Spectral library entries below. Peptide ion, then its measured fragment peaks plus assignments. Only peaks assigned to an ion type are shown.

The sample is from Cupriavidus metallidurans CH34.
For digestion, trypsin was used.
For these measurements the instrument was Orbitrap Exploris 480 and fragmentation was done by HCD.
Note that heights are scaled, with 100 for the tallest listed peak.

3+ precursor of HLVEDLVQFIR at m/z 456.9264
• 175.119 (rel. int. 47) y1
• 223.155 (rel. int. 20) a2
• 251.149 (rel. int. 42) b2
• 271.178 (rel. int. 11) y2-NH3
• 350.220 (rel. int. 17) b3
• 435.271 (rel. int. 30) y3
• 479.258 (rel. int. 11) b4
• 545.322 (rel. int. 12) y4-H2O
• 546.305 (rel. int. 30) y4-NH3
• 563.330 (rel. int. 100) y4
• 594.286 (rel. int. 75) b5
• 662.401 (rel. int. 17) y5
• 679.382 (rel. int. 15) a6
• 707.374 (rel. int. 46) b6
Probability: 0.99

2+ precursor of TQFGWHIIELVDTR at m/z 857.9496
• 159.091 (rel. int. 10) immonium W
• 175.119 (rel. int. 16) y1
• 212.102 (rel. int. 5) b2-H2O
• 213.087 (rel. int. 6) b2-NH3
• 223.156 (rel. int. 6) internal HI-CO
• 230.114 (rel. int. 30) b2
• 251.151 (rel. int. 5) internal HI
• 259.140 (rel. int. 4) y2-NH3
• 276.167 (rel. int. 100) y2
• 381.167 (rel. int. 5) internal GWH
• 391.192 (rel. int. 7) y3
• 490.264 (rel. int. 4) y4
• 528.234 (rel. int. 6) internal FGWH
• 548.313 (rel. int. 7) y9²⁺
• 603.349 (rel. int. 9) y5
• 669.872 (rel. int. 4) y11²⁺
• 729.347 (rel. int. 8) a6
• 732.383 (rel. int. 13) y6
• 739.334 (rel. int. 5) b6-H2O
• 743.399 (rel. int. 9) y12²⁺
• 757.333 (rel. int. 13) b6
• 798.914 (rel. int. 4) y13-NH3²⁺
• 842.432 (rel. int. 6) a7
• 845.472 (rel. int. 40) y7
• 870.433 (rel. int. 13) b7
• 958.557 (rel. int. 36) y8
• 983.509 (rel. int. 4) b8
• 1095.616 (rel. int. 39) y9
• 1112.564 (rel. int. 6) b9
• 1225.641 (rel. int. 4) b10
• 1281.692 (rel. int. 8) y10
• 1338.711 (rel. int. 15) y11
• 1439.736 (rel. int. 6) b12
• 1485.796 (rel. int. 12) y12
Probability: 0.99

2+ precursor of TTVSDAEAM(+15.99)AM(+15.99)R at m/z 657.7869
• 159.113 (rel. int. 10) internal VS-CO
• 175.106 (rel. int. 56) a2
• 185.092 (rel. int. 100) b2-H2O
• 187.107 (rel. int. 23) internal VS
• 203.102 (rel. int. 67) b2
• 284.160 (rel. int. 38) b3-H2O
• 547.264 (rel. int. 24) y5-CH4SO
• 611.261 (rel. int. 23) y5
• 676.307 (rel. int. 18) y6-CH4SO
• 740.312 (rel. int. 21) y6
• 747.345 (rel. int. 37) y7-CH4SO
• 811.352 (rel. int. 14) y7
• 862.373 (rel. int. 36) y8-CH4SO
• 926.385 (rel. int. 18) y8
• 949.408 (rel. int. 90) y9-CH4SO
• 1013.394 (rel. int. 47) y9
• 1048.475 (rel. int. 33) y10-CH4SO
Probability: 0.99

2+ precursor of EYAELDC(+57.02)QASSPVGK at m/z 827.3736
• 169.134 (rel. int. 15) internal PV-CO
• 197.129 (rel. int. 10) internal PV
• 200.105 (rel. int. 11) internal QA
• 201.087 (rel. int. 59) internal AE
• 204.134 (rel. int. 77) y2
• 235.107 (rel. int. 10) internal YA
• 265.118 (rel. int. 99) a2
• 275.101 (rel. int. 17) b2-H2O
• 289.095 (rel. int. 13) internal C(+57.02)Q
• 293.113 (rel. int. 46) b2
• 314.169 (rel. int. 13) internal AEL
• 346.139 (rel. int. 26) b3-H2O
• 364.150 (rel. int. 20) b3
• 400.256 (rel. int. 100) y4
• 404.124 (rel. int. 11) internal DC(+57.02)Q
• 469.273 (rel. int. 9) y5-H2O
• 475.176 (rel. int. 29) b4-H2O
• 487.288 (rel. int. 32) y5
• 556.309 (rel. int. 13) y6-H2O
• 574.315 (rel. int. 38) y6
• 645.357 (rel. int. 31) y7
• 756.388 (rel. int. 14) y8-NH3
• 773.422 (rel. int. 14) y8
• 933.437 (rel. int. 33) y9
• 1048.478 (rel. int. 56) y10
• 1161.561 (rel. int. 35) y11
• 1290.584 (rel. int. 19) y12
• 1361.631 (rel. int. 18) y13
Probability: 0.99